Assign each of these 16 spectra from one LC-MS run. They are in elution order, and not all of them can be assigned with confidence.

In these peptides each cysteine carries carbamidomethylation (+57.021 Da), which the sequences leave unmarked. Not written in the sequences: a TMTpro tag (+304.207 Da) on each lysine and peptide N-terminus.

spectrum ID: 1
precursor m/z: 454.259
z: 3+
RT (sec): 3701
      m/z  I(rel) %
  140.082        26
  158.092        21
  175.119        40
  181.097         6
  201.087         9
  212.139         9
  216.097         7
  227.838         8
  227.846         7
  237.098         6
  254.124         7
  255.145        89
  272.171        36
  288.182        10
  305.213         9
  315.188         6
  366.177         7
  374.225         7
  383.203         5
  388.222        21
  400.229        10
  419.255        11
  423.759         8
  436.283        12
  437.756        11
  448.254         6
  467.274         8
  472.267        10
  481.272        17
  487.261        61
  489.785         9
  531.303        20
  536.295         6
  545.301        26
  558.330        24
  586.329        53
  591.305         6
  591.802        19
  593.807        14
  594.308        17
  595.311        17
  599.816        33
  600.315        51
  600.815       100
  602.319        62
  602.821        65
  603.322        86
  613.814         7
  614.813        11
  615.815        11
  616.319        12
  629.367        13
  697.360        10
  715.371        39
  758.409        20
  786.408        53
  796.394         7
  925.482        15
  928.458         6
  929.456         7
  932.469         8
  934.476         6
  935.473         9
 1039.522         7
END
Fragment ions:
255.145	y2-NH3
487.261	y4
586.329	y5
786.408	y7
175.119	y1
715.371	y6
272.171	y2
545.301	b7²⁺
558.330	b2-NH3
158.092	y1-NH3
388.222	b4²⁺
758.409	b4-NH3
481.272	b6²⁺
925.482	y8-NH3
629.367	b3-NH3
437.756	b5²⁺
419.255	b1
400.229	y3
472.267	b6-H2O²⁺
697.360	y6-H2O
288.182	b2²⁺
201.087	internal-AE
305.213	whole tag
216.097	internal-SQ
536.295	b7-H2O²⁺
315.188	b3-NH3²⁺
448.254	precursor-H2O³⁺
383.203	y3-NH3
Peptide call: NRAEVSQPR (confidence 99%)
Chemical formula: C50[13C]7H98N18[15N]2O18
Intensity explained: 48%

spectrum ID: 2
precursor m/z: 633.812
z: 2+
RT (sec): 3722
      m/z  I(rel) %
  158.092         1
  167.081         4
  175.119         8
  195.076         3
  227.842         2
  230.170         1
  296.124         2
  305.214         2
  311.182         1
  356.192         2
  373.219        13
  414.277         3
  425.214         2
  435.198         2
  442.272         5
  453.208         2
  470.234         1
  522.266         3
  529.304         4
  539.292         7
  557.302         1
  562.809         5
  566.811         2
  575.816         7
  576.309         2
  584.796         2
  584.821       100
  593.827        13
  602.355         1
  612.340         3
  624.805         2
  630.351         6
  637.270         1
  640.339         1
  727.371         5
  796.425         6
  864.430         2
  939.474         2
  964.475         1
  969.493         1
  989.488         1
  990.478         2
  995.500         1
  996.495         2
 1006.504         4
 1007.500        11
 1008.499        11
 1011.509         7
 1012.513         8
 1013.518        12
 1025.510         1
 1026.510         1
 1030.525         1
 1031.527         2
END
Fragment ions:
584.821	precursor-H3PO4²⁺
373.219	y3
175.119	y1
539.292	y5-H3PO4
630.351	b3
796.425	b5-H3PO4
442.272	b1
727.371	y7-H3PO4
529.304	b2
612.340	b3-H2O
414.277	a1
356.192	y3-NH3
305.214	whole tag
624.805	precursor-H2O²⁺
158.092	y1-NH3
637.270	y5
602.355	a3
640.339	y6-H3PO4
Peptide call: HSTPS(ph)PTR (confidence 98%)
Chemical formula: C44[13C]7H85N14[15N]2O19P
Intensity explained: 58%

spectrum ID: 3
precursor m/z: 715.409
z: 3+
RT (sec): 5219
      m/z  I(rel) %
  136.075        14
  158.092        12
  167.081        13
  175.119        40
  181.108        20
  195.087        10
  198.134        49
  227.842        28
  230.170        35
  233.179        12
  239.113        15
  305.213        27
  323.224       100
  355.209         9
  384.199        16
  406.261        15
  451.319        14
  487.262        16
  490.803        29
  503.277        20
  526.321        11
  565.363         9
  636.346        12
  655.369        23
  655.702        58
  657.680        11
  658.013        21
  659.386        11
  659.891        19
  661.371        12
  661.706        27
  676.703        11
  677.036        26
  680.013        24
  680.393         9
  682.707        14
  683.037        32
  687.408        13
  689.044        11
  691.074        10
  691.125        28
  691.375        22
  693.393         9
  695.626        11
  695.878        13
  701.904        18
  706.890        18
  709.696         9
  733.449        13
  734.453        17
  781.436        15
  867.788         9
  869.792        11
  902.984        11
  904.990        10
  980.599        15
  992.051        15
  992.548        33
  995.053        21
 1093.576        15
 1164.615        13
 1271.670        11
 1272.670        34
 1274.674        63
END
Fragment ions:
490.803	b3²⁺
305.213	whole tag
1093.576	y7
980.599	b3
781.436	y4
451.319	y1
1164.615	y8
526.321	b4²⁺
565.363	y2
Peptide call: KQDAPSQSENK (confidence 90%)
Chemical formula: C73[13C]21H157N19[15N]6O30
Intensity explained: 11%

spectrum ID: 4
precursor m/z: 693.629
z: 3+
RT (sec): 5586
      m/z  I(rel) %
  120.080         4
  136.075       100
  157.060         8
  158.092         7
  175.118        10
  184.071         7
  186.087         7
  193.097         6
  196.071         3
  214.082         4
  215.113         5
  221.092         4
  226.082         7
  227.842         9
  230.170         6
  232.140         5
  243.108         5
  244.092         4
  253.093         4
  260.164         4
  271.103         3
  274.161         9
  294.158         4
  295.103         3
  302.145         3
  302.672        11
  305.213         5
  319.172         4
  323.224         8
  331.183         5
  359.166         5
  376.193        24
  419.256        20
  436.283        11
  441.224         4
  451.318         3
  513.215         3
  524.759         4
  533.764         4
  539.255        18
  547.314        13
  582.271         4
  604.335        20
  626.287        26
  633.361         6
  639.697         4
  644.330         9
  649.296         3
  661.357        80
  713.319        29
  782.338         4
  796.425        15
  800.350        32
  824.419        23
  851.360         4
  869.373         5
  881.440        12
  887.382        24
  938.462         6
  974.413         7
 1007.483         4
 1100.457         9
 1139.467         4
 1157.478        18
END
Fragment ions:
136.075	Y immonium
661.357	b4
800.350	y8
713.319	y7
626.287	y6
887.382	y9
376.193	y4
824.419	b5
419.256	b1
604.335	b3
1157.478	y13-H3PO4
539.255	y5
796.425	a5
547.314	b2
881.440	b6
175.118	y1
644.330	b4-NH3
1100.457	y12-H3PO4
974.413	y10
186.087	internal-QG
158.092	y1-NH3
193.097	internal-GY-CO
938.462	b7
633.361	a4
869.373	y9-H2O
243.108	internal-QGG
359.166	y4-NH3
305.213	whole tag
232.140	y2
215.113	y2-NH3
782.338	y8-H2O
319.172	y3
221.092	internal-GY
1007.483	b8-H3PO4
302.145	y3-NH3
Peptide call: NQGGYGGS(ph)SSSSSYGSGR (confidence 90%); or NQGGYGGSS(ph)SSSSYGSGR (confidence 5%)
Localization is not certain.
Chemical formula: C74[13C]7H125N24[15N]2O36P
Intensity explained: 79%

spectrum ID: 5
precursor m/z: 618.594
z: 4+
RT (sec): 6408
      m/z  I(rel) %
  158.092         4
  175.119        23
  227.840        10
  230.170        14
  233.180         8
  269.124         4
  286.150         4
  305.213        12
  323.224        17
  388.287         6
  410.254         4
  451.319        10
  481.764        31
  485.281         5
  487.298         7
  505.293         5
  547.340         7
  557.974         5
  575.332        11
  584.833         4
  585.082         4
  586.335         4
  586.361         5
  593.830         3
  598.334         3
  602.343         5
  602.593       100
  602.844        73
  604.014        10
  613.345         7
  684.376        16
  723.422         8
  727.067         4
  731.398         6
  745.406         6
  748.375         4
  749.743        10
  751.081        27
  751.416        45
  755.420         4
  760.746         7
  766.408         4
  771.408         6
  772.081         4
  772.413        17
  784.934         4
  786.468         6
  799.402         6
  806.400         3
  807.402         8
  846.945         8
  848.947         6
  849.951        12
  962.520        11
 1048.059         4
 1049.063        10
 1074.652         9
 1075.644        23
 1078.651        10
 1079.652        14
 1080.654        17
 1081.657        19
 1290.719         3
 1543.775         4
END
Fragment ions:
602.593	precursor-CH4SO⁴⁺
602.844	precursor-CH4SO⁴⁺ M+1
481.764	b6²⁺
175.119	y1
684.376	y6-CH4SO
305.213	whole tag
575.332	b10³⁺
962.520	b6
723.422	y10-CH4SO²⁺
487.298	y4
613.345	b11³⁺
731.398	b4-NH3
799.402	y7-CH4SO
158.092	y1-NH3
755.420	y10²⁺
748.375	y6
286.150	y2-NH3
Peptide call: RETGVDLTKDNM(ox)ALQR (confidence 90%)
Chemical formula: C91[13C]14H181N27[15N]4O34S
Intensity explained: 43%

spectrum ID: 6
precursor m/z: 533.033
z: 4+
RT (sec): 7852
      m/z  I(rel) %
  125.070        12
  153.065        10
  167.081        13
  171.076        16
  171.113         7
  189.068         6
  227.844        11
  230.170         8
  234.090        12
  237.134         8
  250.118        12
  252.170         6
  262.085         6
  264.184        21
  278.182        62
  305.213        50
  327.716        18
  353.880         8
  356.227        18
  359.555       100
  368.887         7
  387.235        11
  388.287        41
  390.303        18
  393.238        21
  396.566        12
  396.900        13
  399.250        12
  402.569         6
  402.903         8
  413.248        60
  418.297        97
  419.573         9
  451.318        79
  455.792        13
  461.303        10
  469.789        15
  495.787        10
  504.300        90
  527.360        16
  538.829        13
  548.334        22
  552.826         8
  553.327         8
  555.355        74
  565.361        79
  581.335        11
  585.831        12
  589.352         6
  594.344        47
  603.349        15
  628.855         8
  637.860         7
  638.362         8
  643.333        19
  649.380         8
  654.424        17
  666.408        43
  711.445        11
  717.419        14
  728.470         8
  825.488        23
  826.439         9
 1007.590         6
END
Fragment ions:
418.297	b1
504.300	b7-H3PO4²⁺
451.318	y1
565.361	y2
555.355	b2
278.182	b2²⁺
413.248	b5²⁺
305.213	whole tag
666.408	y3
825.488	b5
548.334	y2-NH3
643.333	b9-H2O²⁺
356.227	b4²⁺
327.716	b3²⁺
390.303	a1
654.424	b3
527.360	a2
603.349	b9-H3PO4²⁺
469.789	b6²⁺
234.090	internal-TC-CO
711.445	b4
826.439	y4
649.380	y3-NH3
553.327	b8-H3PO4²⁺ M+1
237.134	internal-HV
552.826	b8-H3PO4²⁺
262.085	internal-TC
1007.590	b7-H3PO4
Peptide call: LHVGNIS(ph)PTCTNK (confidence 99%)
Chemical formula: C76[13C]14H152N21[15N]4O29PS
Intensity explained: 62%

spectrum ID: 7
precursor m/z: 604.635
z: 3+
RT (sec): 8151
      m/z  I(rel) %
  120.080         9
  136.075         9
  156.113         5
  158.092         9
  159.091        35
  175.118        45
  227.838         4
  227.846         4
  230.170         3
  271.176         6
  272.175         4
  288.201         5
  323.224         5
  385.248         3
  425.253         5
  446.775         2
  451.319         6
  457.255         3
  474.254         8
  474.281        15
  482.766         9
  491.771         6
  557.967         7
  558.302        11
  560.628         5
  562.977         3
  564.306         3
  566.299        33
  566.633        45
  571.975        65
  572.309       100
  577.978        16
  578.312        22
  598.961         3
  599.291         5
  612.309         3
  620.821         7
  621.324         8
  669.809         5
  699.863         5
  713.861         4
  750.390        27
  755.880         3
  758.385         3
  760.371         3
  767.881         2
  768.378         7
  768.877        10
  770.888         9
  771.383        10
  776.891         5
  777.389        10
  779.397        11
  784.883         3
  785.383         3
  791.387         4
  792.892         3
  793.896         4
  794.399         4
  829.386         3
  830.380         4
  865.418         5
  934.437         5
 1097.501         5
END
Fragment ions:
572.309	precursor-H3PO4³⁺ M+1
571.975	precursor-H3PO4³⁺
175.118	y1
159.091	W immonium
750.390	y5
474.281	y3
120.080	F immonium
482.766	b5-H3PO4²⁺
158.092	y1-NH3
136.075	Y immonium
621.324	b7-H3PO4²⁺ M+1
620.821	b7-H3PO4²⁺
271.176	y2-NH3
1097.501	y8-H3PO4
425.253	b4-H3PO4²⁺
599.291	precursor-NH3³⁺ M+1
669.809	b7²⁺
934.437	y7-H3PO4
865.418	y6
288.201	y2
713.861	b8-H3PO4²⁺
457.255	y3-NH3
598.961	precursor-NH3³⁺
Peptide call: RRYS(ph)DFEWLR (confidence 99%)
Chemical formula: C73[13C]7H120N21[15N]2O23P
Intensity explained: 56%

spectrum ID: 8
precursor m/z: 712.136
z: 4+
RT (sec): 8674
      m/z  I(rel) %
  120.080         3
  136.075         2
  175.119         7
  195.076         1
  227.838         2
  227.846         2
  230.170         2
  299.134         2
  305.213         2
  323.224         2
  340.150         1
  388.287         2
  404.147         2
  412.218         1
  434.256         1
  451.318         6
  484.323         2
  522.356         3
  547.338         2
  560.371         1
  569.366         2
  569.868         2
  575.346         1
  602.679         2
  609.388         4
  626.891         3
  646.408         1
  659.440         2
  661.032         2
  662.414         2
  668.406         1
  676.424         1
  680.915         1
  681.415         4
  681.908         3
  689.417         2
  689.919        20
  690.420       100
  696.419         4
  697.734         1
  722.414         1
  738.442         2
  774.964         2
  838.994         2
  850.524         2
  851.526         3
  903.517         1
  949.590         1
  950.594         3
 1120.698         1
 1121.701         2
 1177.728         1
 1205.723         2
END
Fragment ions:
451.318	y1
696.419	y4
609.388	y3
522.356	y2
626.891	b6²⁺
774.964	b10-H3PO4²⁺
305.213	whole tag
547.338	b2
838.994	b11-H3PO4²⁺
646.408	b3
903.517	b12-H3PO4²⁺
676.424	b7²⁺
434.256	b1
Peptide call: ELVSSKVS(ph)GAQEM(ox)VSSAK (confidence 85%)
Chemical formula: C100[13C]21H209N24[15N]6O42PS
Intensity explained: 14%

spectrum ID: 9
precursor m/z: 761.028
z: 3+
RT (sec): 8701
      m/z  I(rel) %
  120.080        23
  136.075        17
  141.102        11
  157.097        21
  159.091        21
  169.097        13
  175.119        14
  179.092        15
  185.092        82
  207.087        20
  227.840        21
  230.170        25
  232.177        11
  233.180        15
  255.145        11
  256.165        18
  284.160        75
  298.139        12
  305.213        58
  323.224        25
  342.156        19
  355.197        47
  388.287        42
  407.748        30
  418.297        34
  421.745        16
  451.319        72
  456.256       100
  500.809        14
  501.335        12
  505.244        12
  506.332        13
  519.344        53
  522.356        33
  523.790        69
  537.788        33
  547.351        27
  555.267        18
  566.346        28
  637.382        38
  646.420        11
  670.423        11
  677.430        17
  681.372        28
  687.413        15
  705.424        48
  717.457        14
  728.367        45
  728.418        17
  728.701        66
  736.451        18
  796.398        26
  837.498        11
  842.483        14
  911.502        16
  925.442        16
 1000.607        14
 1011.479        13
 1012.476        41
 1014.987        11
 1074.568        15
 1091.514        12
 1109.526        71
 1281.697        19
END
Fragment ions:
456.256	b5-H3PO4²⁺
185.092	internal-PS
451.319	y1
1109.526	y7
728.701	precursor-H3PO4³⁺ M+1
305.213	whole tag
519.344	b2
705.424	b3
728.367	precursor-H3PO4³⁺
1012.476	y6
418.297	b1
537.788	b6-H3PO4²⁺
566.346	y2
681.372	y3
796.398	y4
159.091	W immonium
157.097	internal-PS-CO
555.267	y7²⁺
677.430	a3
136.075	Y immonium
911.502	b5-H3PO4
421.745	b4²⁺
925.442	y5
1074.568	b6-H3PO4
687.413	b3-H2O
842.483	b4
501.335	b2-H2O
1091.514	y7-H2O
505.244	b5²⁺
Peptide call: LTWHS(ph)YPSEDDDK (confidence 99%)
Chemical formula: C86[13C]14H148N19[15N]4O35P
Intensity explained: 56%

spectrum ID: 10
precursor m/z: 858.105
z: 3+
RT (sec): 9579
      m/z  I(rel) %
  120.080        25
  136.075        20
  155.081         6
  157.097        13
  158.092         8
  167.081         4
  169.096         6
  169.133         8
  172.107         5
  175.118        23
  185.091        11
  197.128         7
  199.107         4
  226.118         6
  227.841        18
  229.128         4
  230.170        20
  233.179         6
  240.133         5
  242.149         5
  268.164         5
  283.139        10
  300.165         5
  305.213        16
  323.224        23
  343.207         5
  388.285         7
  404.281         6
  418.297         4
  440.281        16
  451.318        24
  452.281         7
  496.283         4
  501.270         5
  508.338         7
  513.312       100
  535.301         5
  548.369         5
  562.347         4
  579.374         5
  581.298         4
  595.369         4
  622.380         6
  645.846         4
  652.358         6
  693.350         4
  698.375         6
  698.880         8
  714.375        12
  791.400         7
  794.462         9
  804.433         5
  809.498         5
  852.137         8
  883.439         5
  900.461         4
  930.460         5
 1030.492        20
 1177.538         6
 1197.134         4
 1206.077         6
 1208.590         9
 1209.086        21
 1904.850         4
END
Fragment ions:
513.312	y5
120.080	F immonium
175.118	y1
136.075	Y immonium
1030.492	b12²⁺
305.213	whole tag
714.375	b3
698.880	y10²⁺ M+1
158.092	y1-NH3
452.281	b1
791.400	y7
698.375	y10²⁺
1177.538	b7
242.149	internal-VAA
300.165	y3-NH3
268.164	internal-PVA
496.283	y5-NH3
229.128	y2-NH3
Peptide call: FFDANYDGKDYDPVAAR (confidence 90%)
Chemical formula: C105[13C]14H172N24[15N]4O35
Intensity explained: 44%

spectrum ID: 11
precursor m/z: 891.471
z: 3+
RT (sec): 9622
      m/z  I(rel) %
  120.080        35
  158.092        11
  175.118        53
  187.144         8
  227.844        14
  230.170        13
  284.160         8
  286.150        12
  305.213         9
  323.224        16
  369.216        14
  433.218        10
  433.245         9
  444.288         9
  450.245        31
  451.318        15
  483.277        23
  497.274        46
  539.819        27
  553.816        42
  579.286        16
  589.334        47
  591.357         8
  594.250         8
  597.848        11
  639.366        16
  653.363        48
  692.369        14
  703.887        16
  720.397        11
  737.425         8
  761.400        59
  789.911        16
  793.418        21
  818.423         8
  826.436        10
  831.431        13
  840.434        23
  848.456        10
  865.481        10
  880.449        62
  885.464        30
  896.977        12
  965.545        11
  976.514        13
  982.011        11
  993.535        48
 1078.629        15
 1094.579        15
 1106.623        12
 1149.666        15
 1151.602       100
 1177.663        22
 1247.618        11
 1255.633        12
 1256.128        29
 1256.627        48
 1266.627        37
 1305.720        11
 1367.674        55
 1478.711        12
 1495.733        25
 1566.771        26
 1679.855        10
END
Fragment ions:
1151.602	y10
880.449	y7
761.400	b10²⁺
1367.674	y12
175.118	y1
653.363	b8²⁺
993.535	b5
589.334	b7²⁺
497.274	b5²⁺
553.816	b6²⁺
1266.627	y11
120.080	F immonium
450.245	y3
885.464	precursor-H2O³⁺
1566.771	y14
1495.733	y13
840.434	b12²⁺
1177.663	b7
793.418	y6
579.286	y4
789.911	b11²⁺
703.887	b9²⁺
1078.629	a6
1149.666	a7
1094.579	y9
692.369	y5
369.216	b3²⁺
976.514	b5-NH3
831.431	b12-H2O²⁺
286.150	y2-NH3
896.977	b13²⁺
1478.711	y13-NH3
1106.623	b6
720.397	b3-NH3
158.092	y1-NH3
1305.720	b8
965.545	a5
982.011	b15-H2O²⁺
865.481	b4
848.456	b4-NH3
1679.855	b12
433.218	y3-NH3
305.213	whole tag
433.245	b4²⁺
737.425	b3
591.357	b2-NH3
Peptide call: RFEQQLAQTDGTLSTLEFQR (confidence 99%)
Chemical formula: C110[13C]7H187N31[15N]2O38
Intensity explained: 80%

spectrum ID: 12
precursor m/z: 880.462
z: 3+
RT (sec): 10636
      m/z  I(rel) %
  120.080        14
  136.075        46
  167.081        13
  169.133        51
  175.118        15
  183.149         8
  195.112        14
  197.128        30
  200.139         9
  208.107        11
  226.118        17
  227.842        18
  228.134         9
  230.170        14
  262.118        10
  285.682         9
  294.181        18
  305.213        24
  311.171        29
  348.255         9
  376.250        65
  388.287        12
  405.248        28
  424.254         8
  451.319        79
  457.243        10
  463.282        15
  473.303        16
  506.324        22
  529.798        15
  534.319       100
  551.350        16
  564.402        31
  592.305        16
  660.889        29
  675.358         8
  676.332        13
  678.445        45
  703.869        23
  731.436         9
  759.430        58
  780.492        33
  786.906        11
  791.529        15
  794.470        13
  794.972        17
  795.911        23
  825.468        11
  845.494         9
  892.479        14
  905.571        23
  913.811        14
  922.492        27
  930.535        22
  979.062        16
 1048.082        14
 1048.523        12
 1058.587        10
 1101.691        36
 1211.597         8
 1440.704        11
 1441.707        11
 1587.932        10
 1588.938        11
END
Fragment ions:
534.319	b3
451.319	y1
759.430	b5
169.133	internal-PV-CO
136.075	Y immonium
678.445	y3
1101.691	y7
564.402	y2
197.128	internal-PV
311.171	internal-PVN
922.492	b6
305.213	whole tag
905.571	y5
506.324	a3
226.118	internal-PQ
551.350	y7²⁺
791.529	y4
463.282	b2
1441.707	b12-H3PO4 M+1
1440.704	b12-H3PO4
228.134	internal-NL
200.139	internal-NL-CO
731.436	a5
1211.597	b9-H3PO4
424.254	internal-PVNL
Peptide call: TGAPQYGS(ph)YGTAPVNLNIK (confidence 90%); or TGAPQYGSYGT(ph)APVNLNIK (confidence 5%)
Localization is not certain.
Chemical formula: C103[13C]14H186N25[15N]4O37P
Intensity explained: 54%

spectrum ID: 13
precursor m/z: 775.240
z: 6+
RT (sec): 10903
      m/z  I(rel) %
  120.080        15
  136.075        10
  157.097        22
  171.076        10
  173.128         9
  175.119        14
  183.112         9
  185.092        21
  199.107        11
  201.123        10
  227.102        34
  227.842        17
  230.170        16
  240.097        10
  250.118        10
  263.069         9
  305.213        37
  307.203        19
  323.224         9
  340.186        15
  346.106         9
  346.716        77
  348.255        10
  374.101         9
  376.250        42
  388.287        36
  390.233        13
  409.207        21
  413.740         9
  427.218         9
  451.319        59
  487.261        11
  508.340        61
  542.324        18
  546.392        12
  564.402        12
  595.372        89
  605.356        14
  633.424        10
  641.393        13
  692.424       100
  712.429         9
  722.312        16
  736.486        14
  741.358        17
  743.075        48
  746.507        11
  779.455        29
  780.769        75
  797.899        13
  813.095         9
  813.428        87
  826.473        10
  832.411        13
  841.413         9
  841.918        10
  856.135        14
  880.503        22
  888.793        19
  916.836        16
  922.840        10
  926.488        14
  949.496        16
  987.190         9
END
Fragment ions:
692.424	y4
595.372	y3
813.428	b17³⁺
346.716	y4²⁺
508.340	y2
451.319	y1
376.250	b1
305.213	whole tag
227.102	internal-PE
779.455	y5
157.097	internal-VG
880.503	y6
185.092	internal-SP
888.793	b19³⁺
542.324	b3-H3PO4
741.358	b12-H3PO4²⁺
340.186	internal-IPE
926.488	b20³⁺
641.393	b4-H3PO4
797.899	b13-H3PO4²⁺
390.233	y5²⁺
546.392	internal-LK
199.107	internal-PE-CO
746.507	internal-LSLK
633.424	internal-SLK
826.473	b6-H3PO4
841.918	b14-H3PO4²⁺ M+1
201.123	internal-LS
348.255	a1
712.429	b5-H3PO4
427.218	internal-PEIS
173.128	internal-LS-CO
183.112	internal-LS-H2O
263.069	internal-DM(ox)
841.413	b14-H3PO4²⁺
Peptide call: APS(ph)VANVGSHCDLSLKIPEISIQDM(ox)TAQVTSPSGK (confidence 99%)
Chemical formula: C178[13C]21H333N46[15N]6O67PS2
Intensity explained: 66%

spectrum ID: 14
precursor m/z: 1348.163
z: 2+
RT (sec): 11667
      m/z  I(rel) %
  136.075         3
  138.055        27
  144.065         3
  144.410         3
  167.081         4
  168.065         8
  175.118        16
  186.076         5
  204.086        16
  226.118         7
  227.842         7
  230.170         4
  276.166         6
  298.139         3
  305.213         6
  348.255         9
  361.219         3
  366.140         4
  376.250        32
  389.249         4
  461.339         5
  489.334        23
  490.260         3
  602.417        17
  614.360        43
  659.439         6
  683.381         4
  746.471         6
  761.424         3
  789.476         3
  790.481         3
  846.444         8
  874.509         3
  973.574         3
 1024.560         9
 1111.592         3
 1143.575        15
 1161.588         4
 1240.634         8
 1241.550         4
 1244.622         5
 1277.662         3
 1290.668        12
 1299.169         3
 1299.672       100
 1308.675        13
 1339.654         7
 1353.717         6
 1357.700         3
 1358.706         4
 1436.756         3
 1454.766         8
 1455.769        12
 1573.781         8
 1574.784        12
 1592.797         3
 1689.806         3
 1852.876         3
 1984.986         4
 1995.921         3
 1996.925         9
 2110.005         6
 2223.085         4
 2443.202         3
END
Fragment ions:
614.360	y5
376.250	b1
489.334	b2
602.417	b3
175.118	y1
1143.575	y10-H3PO4
1574.784	y14-H3PO4 M+1
1455.769	b11 M+1
1024.560	b7
348.255	a1
1240.634	b9
1573.781	y14-H3PO4
1454.766	b11
846.444	y7-H3PO4
1339.654	precursor-NH3²⁺
226.118	internal-PQ
276.166	y2
305.213	whole tag
1353.717	b10
659.439	b4
746.471	b5
461.339	a2
1244.622	y11-H3PO4
683.381	y6-H3PO4
1241.550	y10
389.249	y3
1358.706	y12-H3PO4 M+1
1357.700	y12-H3PO4
1436.756	b11-H2O
1299.169	precursor-H3PO4²⁺
1111.592	b8
1995.921	y18-H3PO4
136.075	Y immonium
298.139	internal-PAE
Peptide call: AILGSYDSELTPAEYS(ph)PQLTR (confidence 99%)
Chemical formula: C110[13C]7H185N26[15N]2O42P
Intensity explained: 54%

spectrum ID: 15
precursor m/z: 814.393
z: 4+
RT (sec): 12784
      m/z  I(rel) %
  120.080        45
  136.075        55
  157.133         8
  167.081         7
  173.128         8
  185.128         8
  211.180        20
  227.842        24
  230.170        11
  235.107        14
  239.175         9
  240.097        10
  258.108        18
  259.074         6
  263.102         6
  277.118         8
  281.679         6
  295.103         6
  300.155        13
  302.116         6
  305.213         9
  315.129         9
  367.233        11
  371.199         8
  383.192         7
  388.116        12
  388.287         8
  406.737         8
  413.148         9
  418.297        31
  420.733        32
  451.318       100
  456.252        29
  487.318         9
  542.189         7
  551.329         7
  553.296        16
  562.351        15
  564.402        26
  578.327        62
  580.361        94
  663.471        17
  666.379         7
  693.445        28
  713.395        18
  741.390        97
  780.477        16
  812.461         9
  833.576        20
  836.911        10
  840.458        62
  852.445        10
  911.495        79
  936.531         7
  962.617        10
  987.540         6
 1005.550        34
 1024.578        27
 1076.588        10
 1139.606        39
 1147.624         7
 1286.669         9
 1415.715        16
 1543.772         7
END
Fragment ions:
451.318	y1
741.390	b3
580.361	y2
911.495	b5
840.458	b4
578.327	b2
136.075	Y immonium
120.080	F immonium
1139.606	b7
418.297	b1
693.445	y3
1024.578	b6
713.395	a3
258.108	internal-EQ
1415.715	b9
780.477	y4
562.351	y2-H2O
235.107	internal-DF-CO
300.155	internal-ALD
240.097	internal-EQ-H2O
305.213	whole tag
1286.669	b8
812.461	a4
185.128	internal-AL
157.133	internal-AL-CO
277.118	internal-FE
936.531	y6-H3PO4
1543.772	b10
263.102	internal-DF
281.679	y2-H2O²⁺
Peptide call: LCYVALDFEQEM(ox)ATAASS(ph)SSLEK (confidence 40%); or LCYVALDFEQEM(ox)ATAASSS(ph)SLEK (confidence 40%); or LCYVALDFEQEM(ox)ATAAS(ph)SSSLEK (confidence 10%); or LCYVALDFEQEM(ox)AT(ph)AASSSSLEK (confidence 5%)
Localization is not certain.

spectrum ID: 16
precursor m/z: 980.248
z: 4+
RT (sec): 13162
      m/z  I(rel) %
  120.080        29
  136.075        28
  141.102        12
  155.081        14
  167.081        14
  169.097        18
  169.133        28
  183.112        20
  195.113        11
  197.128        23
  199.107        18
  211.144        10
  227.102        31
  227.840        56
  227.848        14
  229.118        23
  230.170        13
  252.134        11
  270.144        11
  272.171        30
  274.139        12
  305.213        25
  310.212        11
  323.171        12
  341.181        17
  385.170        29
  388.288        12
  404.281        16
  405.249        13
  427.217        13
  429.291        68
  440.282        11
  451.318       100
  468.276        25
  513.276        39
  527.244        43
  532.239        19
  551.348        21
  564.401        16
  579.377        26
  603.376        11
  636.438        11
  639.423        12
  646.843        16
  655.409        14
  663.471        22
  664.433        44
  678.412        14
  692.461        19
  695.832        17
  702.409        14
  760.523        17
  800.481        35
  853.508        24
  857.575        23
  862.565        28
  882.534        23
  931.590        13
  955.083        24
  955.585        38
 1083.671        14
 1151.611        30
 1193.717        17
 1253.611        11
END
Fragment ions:
451.318	y1
429.291	y5²⁺
136.075	Y immonium
468.276	b1
305.213	whole tag
857.575	y5
663.471	y3
760.523	y4
564.401	y2
1083.671	y7
678.412	b3
405.249	internal-PPPL
252.134	internal-PPG
310.212	internal-PVL
440.282	a1
1253.611	b9
Peptide call: YPLCSADAAVSTT(ph)PPGS(ph)PPPPPPLPEPPVLK (confidence 35%); or YPLCSADAAVS(ph)TTPPGS(ph)PPPPPPLPEPPVLK (confidence 20%); or YPLCSADAAVS(ph)TT(ph)PPGSPPPPPPLPEPPVLK (confidence 10%); or YPLCSADAAVST(ph)TPPGS(ph)PPPPPPLPEPPVLK (confidence 10%)
Localization is not certain.

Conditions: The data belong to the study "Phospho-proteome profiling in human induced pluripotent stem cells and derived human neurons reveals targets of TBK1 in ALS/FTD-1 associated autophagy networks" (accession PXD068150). The sample was prepared from Homo sapiens. The sample: method: TMTpro 18-plex, Orbitrap HCD MS2. The peptides result from digestion with trypsin. Spectra were acquired by HCD fragmentation.